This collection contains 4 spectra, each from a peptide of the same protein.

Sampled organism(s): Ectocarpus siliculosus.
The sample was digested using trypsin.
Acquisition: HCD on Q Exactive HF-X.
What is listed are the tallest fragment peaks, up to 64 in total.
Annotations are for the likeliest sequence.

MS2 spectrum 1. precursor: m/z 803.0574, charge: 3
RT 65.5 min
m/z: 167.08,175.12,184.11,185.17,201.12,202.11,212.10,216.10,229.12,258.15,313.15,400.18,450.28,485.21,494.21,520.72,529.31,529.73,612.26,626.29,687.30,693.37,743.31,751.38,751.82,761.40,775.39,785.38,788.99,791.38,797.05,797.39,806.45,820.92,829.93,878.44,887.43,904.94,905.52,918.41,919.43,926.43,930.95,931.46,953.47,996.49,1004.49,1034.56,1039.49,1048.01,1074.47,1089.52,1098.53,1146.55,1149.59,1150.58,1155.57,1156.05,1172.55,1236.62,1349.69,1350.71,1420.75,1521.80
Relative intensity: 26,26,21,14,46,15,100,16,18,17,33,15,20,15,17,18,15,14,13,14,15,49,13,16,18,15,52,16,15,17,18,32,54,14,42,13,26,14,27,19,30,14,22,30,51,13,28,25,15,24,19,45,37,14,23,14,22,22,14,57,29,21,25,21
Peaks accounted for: 184.11 -> a2, 201.12 -> int. LS, 212.10 -> b2, 216.10 -> int. NT, 229.12 -> int. EV, 313.15 -> b3, 400.18 -> b4, 450.28 -> y3, 485.21 -> b9-H2O^2, 494.21 -> b9^2, 520.72 -> b10-H2O^2, 529.73 -> b10^2, 687.30 -> b13^2, 693.37 -> y5, 743.31 -> b14-NH3^2, 751.82 -> b14^2, 761.40 -> y13^2, 797.05 -> p-H2O^3, 797.39 -> p-NH3^3, 806.45 -> y6, 820.92 -> y14-H2O^2, 829.93 -> y14^2, 878.44 -> y15-H2O^2, 887.43 -> y15^2, 905.52 -> y7, 930.95 -> y16^2, 931.46 -> y16^2 iso1, 1004.49 -> y17^2, 1034.56 -> y8, 1039.49 -> y18-NH3^2, 1048.01 -> y18^2, 1089.52 -> y19-H2O^2, 1098.53 -> y19^2, 1146.55 -> y20-H2O^2, 1149.59 -> y9, 1155.57 -> y20^2, 1236.62 -> y10, 1349.69 -> y11, 1420.75 -> y12, 1521.80 -> y13
Likeliest peptide: PNTSFSN(+0.98)HTALSDEVLNEFRK 99%

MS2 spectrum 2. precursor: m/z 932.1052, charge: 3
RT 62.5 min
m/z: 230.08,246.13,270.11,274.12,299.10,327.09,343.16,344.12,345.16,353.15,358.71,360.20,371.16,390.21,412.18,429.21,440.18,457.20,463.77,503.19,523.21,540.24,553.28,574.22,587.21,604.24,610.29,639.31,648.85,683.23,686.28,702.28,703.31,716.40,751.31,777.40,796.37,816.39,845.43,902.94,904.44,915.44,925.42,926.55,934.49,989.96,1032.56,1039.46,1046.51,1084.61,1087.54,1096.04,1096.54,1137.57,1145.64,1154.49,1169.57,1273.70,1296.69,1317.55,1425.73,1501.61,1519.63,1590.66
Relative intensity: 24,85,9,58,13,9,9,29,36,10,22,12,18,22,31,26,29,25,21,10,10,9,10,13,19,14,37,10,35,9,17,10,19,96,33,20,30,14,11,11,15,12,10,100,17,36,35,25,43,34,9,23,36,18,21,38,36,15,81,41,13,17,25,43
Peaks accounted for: 230.08 -> b3, 270.11 -> int. PDG, 327.09 -> b4-NH3, 343.16 -> int. DNI, 344.12 -> b4, 358.71 -> y6^2, 360.20 -> int. IM(+15.99)V, 371.16 -> int. PDGT, 429.21 -> a5, 440.18 -> b5-NH3, 457.20 -> b5, 463.77 -> y8^2, 540.24 -> b6-CH4SO, 587.21 -> b6-NH3, 604.24 -> b6, 639.31 -> b7-CH4SO, 648.85 -> y12^2, 686.28 -> b7-NH3, 703.31 -> b7, 716.40 -> y6, 816.39 -> b8, 845.43 -> y15^2, 902.94 -> y16^2, 926.55 -> y8, 989.96 -> y17^2, 1046.51 -> y18^2, 1084.61 -> y10, 1096.04 -> y19^2, 1096.54 -> y19^2 iso1, 1169.57 -> y20^2, 1296.69 -> y12, 1425.73 -> y13
Likeliest peptide: GGDNIM(+15.99)VLC(+71.04)DTYEPDGTPLPTNTRK 90%

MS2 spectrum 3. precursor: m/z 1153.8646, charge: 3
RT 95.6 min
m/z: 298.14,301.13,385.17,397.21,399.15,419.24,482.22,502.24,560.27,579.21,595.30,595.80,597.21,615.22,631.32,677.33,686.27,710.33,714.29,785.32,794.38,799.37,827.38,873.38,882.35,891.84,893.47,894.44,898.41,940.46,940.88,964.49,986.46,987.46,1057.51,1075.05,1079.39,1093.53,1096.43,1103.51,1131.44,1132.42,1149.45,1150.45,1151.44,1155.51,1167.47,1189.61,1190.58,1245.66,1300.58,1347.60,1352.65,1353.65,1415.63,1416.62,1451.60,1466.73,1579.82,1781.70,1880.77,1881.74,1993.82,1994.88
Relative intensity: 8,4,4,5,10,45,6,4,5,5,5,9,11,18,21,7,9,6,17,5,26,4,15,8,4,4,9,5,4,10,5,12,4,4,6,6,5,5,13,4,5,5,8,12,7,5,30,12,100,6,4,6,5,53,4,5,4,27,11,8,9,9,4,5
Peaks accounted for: 298.14 -> int. PQ(+0.98)A, 301.13 -> b2, 397.21 -> int. PQ(+0.98)AV, 399.15 -> int. PGED, 419.24 -> y3, 560.27 -> int. PQ(+0.98)AVY, 595.80 -> y10^2, 615.22 -> int. PGEDSE, 631.32 -> y5, 677.33 -> y11^2, 794.38 -> y6, 964.49 -> y8, 1079.39 -> b10-NH3, 1093.53 -> y9, 1096.43 -> b10, 1149.45 -> b11-H2O, 1150.45 -> b11-NH3, 1167.47 -> b11, 1190.58 -> y10, 1353.65 -> y11, 1466.73 -> y12, 1579.82 -> y13, 1781.70 -> b17, 1880.77 -> b18, 1993.82 -> b19
Likeliest peptide: WNYDGSSTGQAPGEDSEVIIYPQ(+0.98)AVYPDPFR 98%

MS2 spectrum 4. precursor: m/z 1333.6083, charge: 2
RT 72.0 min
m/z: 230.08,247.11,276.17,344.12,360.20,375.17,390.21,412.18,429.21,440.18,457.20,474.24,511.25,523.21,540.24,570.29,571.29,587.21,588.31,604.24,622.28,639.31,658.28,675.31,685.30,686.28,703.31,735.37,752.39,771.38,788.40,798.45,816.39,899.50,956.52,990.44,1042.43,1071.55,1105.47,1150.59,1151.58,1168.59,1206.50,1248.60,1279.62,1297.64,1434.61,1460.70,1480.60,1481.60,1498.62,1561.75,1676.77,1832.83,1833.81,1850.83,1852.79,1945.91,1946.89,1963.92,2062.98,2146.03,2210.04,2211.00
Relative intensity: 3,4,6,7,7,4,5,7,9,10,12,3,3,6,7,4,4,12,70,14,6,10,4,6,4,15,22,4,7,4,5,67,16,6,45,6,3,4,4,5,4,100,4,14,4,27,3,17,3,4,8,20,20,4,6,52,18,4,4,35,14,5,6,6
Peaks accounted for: 230.08 -> b3, 247.11 -> int. M(+15.99)V, 276.17 -> y2, 344.12 -> b4, 360.20 -> int. IM(+15.99)V, 375.17 -> int. NIM(+15.99), 390.21 -> y3, 429.21 -> a5, 440.18 -> b5-NH3, 457.20 -> b5, 474.24 -> int. NIM(+15.99)V, 540.24 -> b6-CH4SO, 570.29 -> y5-H2O, 571.29 -> y5-NH3, 587.21 -> b6-NH3, 588.31 -> y5, 604.24 -> b6, 639.31 -> b7-CH4SO, 675.31 -> a7, 685.30 -> b7-H2O, 686.28 -> b7-NH3, 703.31 -> b7, 752.39 -> b8-CH4SO, 788.40 -> a8, 798.45 -> y7, 816.39 -> b8, 899.50 -> y8, 956.52 -> y9, 990.44 -> b9, 1071.55 -> y10, 1105.47 -> b10, 1150.59 -> y11-H2O, 1151.58 -> y11-NH3, 1168.59 -> y11, 1206.50 -> b11, 1279.62 -> y12-H2O, 1297.64 -> y12, 1434.61 -> b13-CH4SO, 1460.70 -> y13, 1480.60 -> b13-H2O, 1481.60 -> b13-NH3, 1498.62 -> b13, 1561.75 -> y14, 1676.77 -> y15, 1833.81 -> y16-NH3, 1850.83 -> y16, 1946.89 -> y17-NH3, 1963.92 -> y17, 2062.98 -> y18
Likeliest peptide: GGDNIM(+15.99)VLC(+71.04)DTYEPDGTPLPTNTR 90%

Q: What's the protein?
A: Glutamine synthetase (Esi_0188_0004, D7FPA6).

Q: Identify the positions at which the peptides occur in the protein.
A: PNTSFSNHTALSDEVLNEFRK (2-22), WNYDGSSTGQAPGEDSEVIIYPQAVYPDPFR (65-95), GGDNIMVLCDTYEPDGTPLPTNTR (96-119), GGDNIMVLCDTYEPDGTPLPTNTRK (96-120).

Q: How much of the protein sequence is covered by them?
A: The sequence coverage is 77 of 363 residues, equal to 21%.